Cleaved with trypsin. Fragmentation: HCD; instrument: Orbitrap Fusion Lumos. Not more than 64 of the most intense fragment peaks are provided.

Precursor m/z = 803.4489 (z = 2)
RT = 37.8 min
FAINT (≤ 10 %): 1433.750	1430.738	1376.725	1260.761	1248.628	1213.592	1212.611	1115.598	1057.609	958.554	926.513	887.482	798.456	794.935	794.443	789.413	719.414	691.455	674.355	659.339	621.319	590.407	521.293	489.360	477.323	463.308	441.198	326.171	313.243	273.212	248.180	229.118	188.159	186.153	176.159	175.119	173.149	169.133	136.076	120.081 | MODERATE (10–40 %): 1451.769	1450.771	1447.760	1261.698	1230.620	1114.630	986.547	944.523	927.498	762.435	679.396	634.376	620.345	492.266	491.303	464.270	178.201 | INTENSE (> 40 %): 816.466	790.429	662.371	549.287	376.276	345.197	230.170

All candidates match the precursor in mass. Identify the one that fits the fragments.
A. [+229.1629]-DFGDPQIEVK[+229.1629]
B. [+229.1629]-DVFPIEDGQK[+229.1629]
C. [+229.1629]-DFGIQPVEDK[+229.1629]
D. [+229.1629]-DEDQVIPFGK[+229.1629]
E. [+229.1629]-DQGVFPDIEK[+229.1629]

Option: C; peptide: [+229.1629]-DFGIQPVEDK[+229.1629]. Per candidate, the matched b and y ions number 8 for A, 4 for B, 18 for C, 4 for D and 4 for E.

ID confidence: 99%
Fragment annotation: {"376.276": "y1+", "491.303": "y2+", "620.345": "y3+", "719.414": "y4+", "816.466": "y5+", "944.523": "y6+", "1057.609": "y7+", "1114.630": "y8+", "1261.698": "y9+", "345.197": "b1+", "492.266": "b2+", "549.287": "b3+", "662.371": "b4+", "790.429": "b5+", "887.482": "b6+", "986.547": "b7+", "1115.598": "b8+", "1230.620": "b9+", "798.456": "y5-H2O+", "926.513": "y6-H2O+", "927.498": "y6-NH3+", "1212.611": "b9-H2O+", "1213.592": "b9-NH3+", "464.270": "a2+", "521.293": "a3+", "634.376": "a4+", "762.435": "a5+", "958.554": "a7+", "794.443": "prec-H2O++", "794.935": "prec-NH3++", "229.118": "int(VE)", "326.171": "int(PVE)", "441.198": "int(PVED)", "120.081": "immonium F", "230.170": "cleaved tag"}